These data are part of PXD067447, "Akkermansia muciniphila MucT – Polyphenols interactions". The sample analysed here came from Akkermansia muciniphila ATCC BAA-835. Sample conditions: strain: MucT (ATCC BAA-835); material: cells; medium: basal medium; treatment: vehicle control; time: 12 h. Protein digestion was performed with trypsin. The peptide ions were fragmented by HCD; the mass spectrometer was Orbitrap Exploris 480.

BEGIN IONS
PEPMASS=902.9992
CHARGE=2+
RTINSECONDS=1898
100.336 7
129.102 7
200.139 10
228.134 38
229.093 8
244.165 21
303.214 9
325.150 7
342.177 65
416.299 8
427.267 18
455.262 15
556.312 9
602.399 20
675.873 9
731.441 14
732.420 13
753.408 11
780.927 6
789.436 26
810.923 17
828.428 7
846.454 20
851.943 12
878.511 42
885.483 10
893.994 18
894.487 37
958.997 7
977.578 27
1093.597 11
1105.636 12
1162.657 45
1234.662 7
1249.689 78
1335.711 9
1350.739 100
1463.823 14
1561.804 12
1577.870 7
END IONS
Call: LNNLTSGQVFESVLRK, 99%
Mods: none
Error: -0.2 ppm
Taxon: Akkermansia muciniphila
Identified fragments: 1350.74 y12, 1249.69 y11, 342.18 b3, 1162.66 y10, 878.51 y7, 228.13 b2, 894.49 parent-17(2+), 977.58 y8, 789.44 y14(2+), 846.45 y15(2+), 602.40 y5, 427.27 a4, 893.99 parent-18(2+), 455.26 b4, 1463.82 y13, 731.44 y6, 732.42 y13(2+), 1105.64 y9, 200.14 a2, 675.87 y12(2+), 303.21 y2, 556.31 b5, 229.09 internal NN, 416.30 y3, 129.10 y1-18, 325.15 b3-17, 1577.87 y14, 828.43 b8, 780.93 y14-17(2+)